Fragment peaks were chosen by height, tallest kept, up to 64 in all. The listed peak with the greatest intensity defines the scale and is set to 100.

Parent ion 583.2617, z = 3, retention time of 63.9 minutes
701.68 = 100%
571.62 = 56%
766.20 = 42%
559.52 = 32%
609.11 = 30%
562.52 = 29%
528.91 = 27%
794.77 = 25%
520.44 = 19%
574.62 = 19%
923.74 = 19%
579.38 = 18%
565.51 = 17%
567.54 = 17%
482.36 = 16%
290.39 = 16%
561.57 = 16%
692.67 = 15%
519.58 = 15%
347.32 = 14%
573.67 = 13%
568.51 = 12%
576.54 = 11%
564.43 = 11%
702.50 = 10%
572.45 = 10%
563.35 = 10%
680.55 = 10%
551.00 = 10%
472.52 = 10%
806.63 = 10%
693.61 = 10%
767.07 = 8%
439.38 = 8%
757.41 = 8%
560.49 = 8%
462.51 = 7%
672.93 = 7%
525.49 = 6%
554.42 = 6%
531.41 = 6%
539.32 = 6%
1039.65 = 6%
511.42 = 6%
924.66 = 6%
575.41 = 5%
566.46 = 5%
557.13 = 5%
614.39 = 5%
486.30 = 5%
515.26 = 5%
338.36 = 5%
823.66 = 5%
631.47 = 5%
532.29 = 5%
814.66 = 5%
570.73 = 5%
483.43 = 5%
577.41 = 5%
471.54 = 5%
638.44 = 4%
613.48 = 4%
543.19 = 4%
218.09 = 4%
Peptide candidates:
1) C[+57.0215]GEGQVC[+71.0371]HNLPGSYR	strong
Formula: C71H110N24O24S2
Calculated mass: 1746.7566 Da
Precursor error: +3.8 ppm
Share of listed intensity explained: 47%
Bonds covered: 12 of 14
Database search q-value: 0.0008
Precursor neutral mass: 1746.763 Da
Order taken from the database: G12-S13, Y14-R15
Ion assignments: 338.36 y2 +YR, 482.36 y4 +GS, 579.38 y5 +P, 290.39 y5++, 806.63 y7 +NL, 472.52 y8++ +H, 559.52 y9++ +C[+71.0371], 609.11 y10++ +V, 672.93 y11++ +Q, 701.68 y12++ +G, 766.20 y13++ +E, 794.77 y14++ +G, 218.09 b2 +C[+57.0215]G, 347.32 b3 +E, 631.47 b6 +GQV, 528.91 b9++ +C[+71.0371]HN, 515.26 b5-NH3, 614.39 b6-NH3, 576.54 b10-H2O++, 692.67 y6 or y12-H2O++, 483.43 y4 M+1

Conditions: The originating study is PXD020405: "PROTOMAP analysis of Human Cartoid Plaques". Source organism: Homo sapiens. Sample details: material: carotid atherosclerotic plaque tissue; clinical group: carotid atherosclerosis; method: SDS-PAGE in-gel tryptic digest, label-free LC-MS/MS; fraction: gel band 3. The peptides result from digestion with trypsin. Fragmented by CID. Fragment tolerance: 0.5 m/z.